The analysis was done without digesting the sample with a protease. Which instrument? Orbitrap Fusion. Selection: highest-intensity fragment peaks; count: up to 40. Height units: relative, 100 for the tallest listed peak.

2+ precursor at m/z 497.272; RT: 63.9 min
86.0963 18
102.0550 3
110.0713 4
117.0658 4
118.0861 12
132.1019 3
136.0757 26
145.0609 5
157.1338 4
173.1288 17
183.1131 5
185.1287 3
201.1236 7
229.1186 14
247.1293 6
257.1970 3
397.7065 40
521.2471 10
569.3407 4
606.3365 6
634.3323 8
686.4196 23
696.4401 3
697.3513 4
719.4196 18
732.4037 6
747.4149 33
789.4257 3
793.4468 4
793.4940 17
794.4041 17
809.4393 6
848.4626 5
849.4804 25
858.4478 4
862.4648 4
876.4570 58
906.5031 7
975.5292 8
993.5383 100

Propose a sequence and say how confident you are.
SGYGRLLEV
Confidence in the match: 99%
Other possibilities: none in contention

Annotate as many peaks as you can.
{"y1": 118.0861, "y2": 247.1293, "y6": 686.4196, "y7": 849.4804, "y8": 906.5031, "b2": 145.0609, "b5": 521.2471, "b6": 634.3323, "b7": 747.4149, "b8": 876.4570, "y2-H2O": 229.1186, "b8-H2O": 858.4478, "a2": 117.0658, "a6": 606.3365, "a7": 719.4196, "a8": 848.4626, "precursor": 993.5383, "imm(L/I)": 86.0963, "imm(E)": 102.0550, "imm(Y)": 136.0757}

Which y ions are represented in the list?
y1, y2, y6, y7 and y8.

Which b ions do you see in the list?
b2, b5, b6, b7 and b8.

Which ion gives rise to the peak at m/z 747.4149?
m/z 747.4149 is identified as b7, representing the first 7 residues (SGYGRLL), charge 1+.

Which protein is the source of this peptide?
Serine/arginine-rich splicing factor 6 (SRSF6, Q13247), residues 23 to 31.